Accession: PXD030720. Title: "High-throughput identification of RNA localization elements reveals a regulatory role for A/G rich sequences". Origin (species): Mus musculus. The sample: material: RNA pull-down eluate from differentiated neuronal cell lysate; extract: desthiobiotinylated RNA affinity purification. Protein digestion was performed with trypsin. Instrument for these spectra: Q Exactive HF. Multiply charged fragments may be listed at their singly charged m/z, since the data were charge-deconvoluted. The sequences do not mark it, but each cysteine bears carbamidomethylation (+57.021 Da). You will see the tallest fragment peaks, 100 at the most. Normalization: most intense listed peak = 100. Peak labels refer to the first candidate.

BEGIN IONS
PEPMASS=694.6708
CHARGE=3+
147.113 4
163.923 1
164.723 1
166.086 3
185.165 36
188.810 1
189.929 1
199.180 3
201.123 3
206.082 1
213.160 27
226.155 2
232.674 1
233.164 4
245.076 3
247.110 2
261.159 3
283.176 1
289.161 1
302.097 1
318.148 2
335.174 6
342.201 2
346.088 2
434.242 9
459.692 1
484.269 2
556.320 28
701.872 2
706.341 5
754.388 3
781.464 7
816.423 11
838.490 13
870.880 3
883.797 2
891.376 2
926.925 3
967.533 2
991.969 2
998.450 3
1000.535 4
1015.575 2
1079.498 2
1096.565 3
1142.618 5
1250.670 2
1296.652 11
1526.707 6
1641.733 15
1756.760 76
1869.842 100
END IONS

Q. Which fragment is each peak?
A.
1869.842	y_18
1756.760	y_17
185.165	a_2
556.320	y_6
213.160	b_2
1641.733	y_16
838.490	y_9
1296.652	y_13
781.464	y_8
706.341	y_14(2+)
1096.565	y_11
226.155	int(PK)
967.533	y_10
346.088	int(DDD)
991.969	y_19(2+)
484.269	y_10(2+)
342.201	int(LLD)
302.097	int(DDA)
289.161	y_3
283.176	int(GPK)

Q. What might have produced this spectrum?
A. VLLDDDDAEEEGPKPGLGGR (prob. 99%)

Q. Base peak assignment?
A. At m/z 1869.842 the ion is y_18, which denotes the last 18 residues (LDDDDAEEEGPKPGLGGR), charge 1+.

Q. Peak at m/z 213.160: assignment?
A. The peak at m/z 213.160 is the ion b_2, which here means the first 2 residues (VL), charge 1+.

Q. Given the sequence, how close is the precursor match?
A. -0.3 ppm, based on a calculated m/z of 694.6710.